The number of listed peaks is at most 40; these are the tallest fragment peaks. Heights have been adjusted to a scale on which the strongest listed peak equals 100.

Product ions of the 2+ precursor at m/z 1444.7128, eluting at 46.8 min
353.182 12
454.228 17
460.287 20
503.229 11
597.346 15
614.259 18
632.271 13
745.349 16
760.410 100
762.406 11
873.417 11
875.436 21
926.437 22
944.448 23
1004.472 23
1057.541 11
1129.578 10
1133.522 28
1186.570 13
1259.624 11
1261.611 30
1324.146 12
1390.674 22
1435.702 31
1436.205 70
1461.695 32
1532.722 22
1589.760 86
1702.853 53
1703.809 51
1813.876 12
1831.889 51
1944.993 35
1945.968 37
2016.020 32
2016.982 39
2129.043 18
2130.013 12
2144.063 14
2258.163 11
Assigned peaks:
mz,ion
460.287,y4
597.346,y5
760.410,y6
875.436,y7
1004.472,y8
1133.522,y9
1261.611,y10
1390.674,y11
1461.695,y12
1532.722,y13
1589.760,y14
1702.853,y15
1831.889,y16
1944.993,y17
2130.013,y19
1259.624,y22 2+
944.448,b8
1057.541,b9
1186.570,b10
2129.043,b19
1813.876,y16-H2O
353.182,b3-H2O
454.228,b4-H2O
926.437,b8-H2O
1435.702,p-H2O 2+
1436.205,p-NH3 2+
Ranking:
1) ELQTC[Propionamide]LQGLELGAAEKEEDYHTALR [70%]
Observed mass: 2887.411 Da

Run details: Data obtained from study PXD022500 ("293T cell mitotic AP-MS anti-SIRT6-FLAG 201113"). The origin of the sample is Homo sapiens. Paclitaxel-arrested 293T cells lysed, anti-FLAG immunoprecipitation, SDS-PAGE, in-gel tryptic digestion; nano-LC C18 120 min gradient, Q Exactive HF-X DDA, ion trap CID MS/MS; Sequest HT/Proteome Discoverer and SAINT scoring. Sample details: strain: HEK293T; material: cells; treatment: paclitaxel (mitotic arrest); time: mitosis; medium: DMEM with 10% fetal bovine serum; extract: anti-FLAG immunoprecipitation, in-gel digest. Proteolytic enzyme: trypsin. The fragmentation method was HCD.